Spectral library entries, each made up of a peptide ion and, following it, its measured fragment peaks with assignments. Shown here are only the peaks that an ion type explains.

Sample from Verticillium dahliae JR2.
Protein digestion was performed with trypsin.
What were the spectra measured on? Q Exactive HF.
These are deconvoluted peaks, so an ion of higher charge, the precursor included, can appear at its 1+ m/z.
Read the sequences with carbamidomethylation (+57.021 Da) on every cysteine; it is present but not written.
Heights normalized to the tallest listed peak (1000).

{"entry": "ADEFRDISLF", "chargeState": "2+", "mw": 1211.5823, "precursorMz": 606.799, "mzs": [84.045, 86.097, 88.040, 102.056, 120.081, 159.076, 166.086, 173.129, 183.114, 187.071, 201.123, 229.119, 279.170, 316.114, 548.245, 619.290, 734.309, 819.399, 847.394, 897.482, 906.426, 916.414, 934.426, 1019.515, 1026.526, 1047.518], "intensities": [28, 819, 15, 58, 1000, 77, 887, 256, 23, 169, 433, 114, 172, 26, 25, 23, 113, 58, 74, 15, 45, 393, 336, 218, 26, 114], "label": ["imm E-H2O", "imm L/I", "imm D", "imm E", "imm F", "a2", "y1", "int IS-CO", "int IS-H2O", "b2", "int IS", "int DI", "y2", "b3", "int DEFR", "b5", "b6", "a7", "b7", "y7", "a8", "b8-H2O", "b8", "a9", "y8", "b9"]}
Certainty: 0.99

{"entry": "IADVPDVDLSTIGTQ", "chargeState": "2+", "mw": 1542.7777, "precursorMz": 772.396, "mzs": [130.050, 141.066, 143.118, 147.076, 157.134, 159.076, 171.113, 185.129, 187.108, 201.123, 213.087, 215.103, 215.139, 229.118, 230.113, 231.098, 248.124, 272.160, 286.139, 287.135, 300.155, 312.155, 328.184, 371.229, 399.226, 400.222, 418.230, 427.182, 519.280, 540.267, 588.301, 611.306, 627.299, 825.398, 938.485, 1127.562], "intensities": [469, 42, 54, 957, 108, 49, 32, 209, 194, 37, 174, 37, 31, 53, 111, 31, 276, 32, 46, 344, 1000, 193, 63, 296, 64, 86, 65, 379, 35, 206, 61, 75, 82, 52, 32, 56], "label": ["y1-NH3", "int GT-H2O", "int IG-CO", "y1", "a2", "int GT", "int IG", "b2", "int DV-CO", "int LS", "int PD", "int DV", "int TI", "int DL", "y2-H2O", "y2-NH3", "y2", "a3", "int ADV", "y3-H2O", "b3", "int DVP", "int VDL", "a4", "b4", "y4-H2O", "y4", "int DVPD", "y5", "int PDVDL", "y6-H2O", "b6", "int PDVDLS", "b8", "b9", "y11-H2O"]}
Certainty: 0.99

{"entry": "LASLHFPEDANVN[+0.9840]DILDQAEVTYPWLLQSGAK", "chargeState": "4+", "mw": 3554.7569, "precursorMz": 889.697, "mzs": [244.093, 256.144, 275.171, 284.139, 315.130, 329.145, 342.202, 344.145, 357.176, 362.203, 397.222, 428.215, 444.171, 457.230, 472.251, 473.236, 490.261, 510.308, 522.303, 527.208, 589.288, 603.349, 626.278, 638.362, 651.356, 669.373, 716.432, 762.850, 819.393, 895.465, 902.516, 999.563, 1010.493, 1081.528, 1162.626, 1178.552, 1195.575, 1263.672, 1294.642, 1362.745, 1491.768, 1507.669, 1524.688, 1637.776], "intensities": [43, 38, 17, 101, 25, 15, 18, 41, 34, 73, 73, 18, 34, 30, 14, 27, 75, 20, 28, 15, 15, 139, 33, 20, 18, 134, 135, 20, 18, 16, 101, 1000, 57, 57, 162, 18, 242, 171, 122, 28, 18, 45, 15, 28], "label": ["int DQ", "int PW-CO", "y3", "int PW", "int DQA", "int NVN[+0.9840]", "int DIL", "int N[+0.9840]DI", "int LDQ", "y4", "int PWL", "int LDQA", "int NVN[+0.9840]D", "int N[+0.9840]DIL", "y5-H2O", "y5-NH3", "y5", "int PWLL", "b5", "int PEDAN", "b11-H2O^2", "y6", "int PEDANV", "int PWLLQ", "b6-H2O", "b6", "y7", "b14^2", "b15^2", "b8", "y8", "y9", "b9", "b10", "y10", "b11-NH3", "b11", "y11", "b12", "y12", "y13", "b14-NH3", "b14", "b15"]}
Certainty: 0.90